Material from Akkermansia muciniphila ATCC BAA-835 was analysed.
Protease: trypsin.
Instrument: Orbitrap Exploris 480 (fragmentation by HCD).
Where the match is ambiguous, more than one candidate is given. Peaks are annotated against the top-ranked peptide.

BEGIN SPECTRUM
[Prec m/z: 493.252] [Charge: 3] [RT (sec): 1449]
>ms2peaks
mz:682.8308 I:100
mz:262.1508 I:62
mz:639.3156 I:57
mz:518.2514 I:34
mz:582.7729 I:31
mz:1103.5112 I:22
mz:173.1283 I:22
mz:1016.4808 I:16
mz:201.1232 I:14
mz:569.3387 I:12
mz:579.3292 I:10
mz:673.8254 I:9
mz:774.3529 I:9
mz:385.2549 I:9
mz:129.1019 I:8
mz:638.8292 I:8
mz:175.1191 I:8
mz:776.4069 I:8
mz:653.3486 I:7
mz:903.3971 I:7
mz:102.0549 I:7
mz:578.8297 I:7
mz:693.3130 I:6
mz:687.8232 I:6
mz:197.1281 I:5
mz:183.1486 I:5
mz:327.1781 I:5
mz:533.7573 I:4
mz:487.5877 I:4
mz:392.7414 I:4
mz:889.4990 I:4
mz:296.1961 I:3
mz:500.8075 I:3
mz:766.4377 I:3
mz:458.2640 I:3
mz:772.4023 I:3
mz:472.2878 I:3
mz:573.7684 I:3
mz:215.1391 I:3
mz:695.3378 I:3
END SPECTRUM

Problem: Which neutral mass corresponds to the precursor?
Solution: 1476.734 Da [(m/z − 1.00728) × 3].

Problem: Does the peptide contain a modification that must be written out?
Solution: No.

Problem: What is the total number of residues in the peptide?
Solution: It has 13 residues.

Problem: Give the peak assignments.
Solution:
- 175.1191: y1 +R
- 262.1508: y2 +S
- 693.3130: y7
- 518.2514: y9²⁺ +WR
- 582.7729: y10²⁺ +E
- 639.3156: y11²⁺ +L
- 682.8308: y12²⁺ +S
- 201.1232: b2 +LS
- 573.7684: y10-H2O²⁺
- 673.8254: y12-H2O²⁺
- 296.1961: b3-H2O
- 173.1283: a2
- 102.0549: imm. E

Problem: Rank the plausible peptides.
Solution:
1) LSLEWRGTTGDSR [99%]